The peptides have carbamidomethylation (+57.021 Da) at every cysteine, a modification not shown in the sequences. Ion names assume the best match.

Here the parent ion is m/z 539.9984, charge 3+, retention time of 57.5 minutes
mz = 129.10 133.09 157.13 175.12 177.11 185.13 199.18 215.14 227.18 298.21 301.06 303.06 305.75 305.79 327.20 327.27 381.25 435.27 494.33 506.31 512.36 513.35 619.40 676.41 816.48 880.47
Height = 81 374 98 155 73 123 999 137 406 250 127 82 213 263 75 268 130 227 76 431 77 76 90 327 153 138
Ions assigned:
175.12,y1 +R
435.27,y3 +LF
506.31,y4 +A
619.40,y5 +L
676.41,y6 +G
880.47,y8 +GM[Oxidation]
227.18,b2 +LI
298.21,b3 +A
816.48,y8-CH4SO
494.33,b5-H2O
199.18,a2
157.13,int IA-CO
185.13,int IA
215.14,int LT
ID: LIALTLLGM[Oxidation]GLALFR (0.99)
Calculated mass: 1616.9688 Da | Bonds covered: 8 of 14 | From protein: Serum paraoxonase/arylesterase 1 (PON1, P27169) | Location: 4-18 | Species: Homo sapiens | Observed mass: 1616.973 Da | Residues whose order the peaks leave open: L4-L7, G8-M9, L13-F14

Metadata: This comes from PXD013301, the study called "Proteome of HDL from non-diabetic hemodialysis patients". Species sampled: Homo sapiens. The sample: material: HDL from plasma; clinical group: healthy control (potential kidney donor). Protease for the digest: trypsin. The instrument used was Q Exactive.